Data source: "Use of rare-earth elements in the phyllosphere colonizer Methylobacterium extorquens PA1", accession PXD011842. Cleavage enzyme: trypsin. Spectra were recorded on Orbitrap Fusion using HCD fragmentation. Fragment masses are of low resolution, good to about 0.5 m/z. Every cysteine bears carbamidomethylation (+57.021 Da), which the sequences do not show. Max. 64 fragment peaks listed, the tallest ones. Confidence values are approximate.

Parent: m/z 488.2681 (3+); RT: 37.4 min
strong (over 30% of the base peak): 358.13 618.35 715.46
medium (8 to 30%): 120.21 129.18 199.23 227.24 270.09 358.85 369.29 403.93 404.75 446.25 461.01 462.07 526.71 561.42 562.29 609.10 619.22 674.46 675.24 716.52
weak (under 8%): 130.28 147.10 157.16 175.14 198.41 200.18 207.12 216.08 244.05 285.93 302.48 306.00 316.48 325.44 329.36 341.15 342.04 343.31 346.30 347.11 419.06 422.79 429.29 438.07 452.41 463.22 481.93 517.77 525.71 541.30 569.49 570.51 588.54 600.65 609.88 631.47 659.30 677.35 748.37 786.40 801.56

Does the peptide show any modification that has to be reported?
No, none to report.

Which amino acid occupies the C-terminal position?
K, lysine.

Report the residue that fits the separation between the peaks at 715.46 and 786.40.
Observed difference: 70.94. Matching residue: alanine (A). Residue mass: 71.04.

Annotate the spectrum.
147.10 → y1
446.25 → y4
618.35 → y6
715.46 → y7
358.13 → y7(2+)
786.40 → y8
677.35 → b6
748.37 → b7
129.18 → y1-18
561.42 → y5 or y11(2+)
120.21 → F immonium
619.22 → y6 13C
716.52 → y7 13C

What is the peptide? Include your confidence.
  VKNTSFAPGDVSIK (confidence 0.99)

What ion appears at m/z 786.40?
Identity of m/z 786.40: y8 - the last 8 residues (APGDVSIK), charge 1+.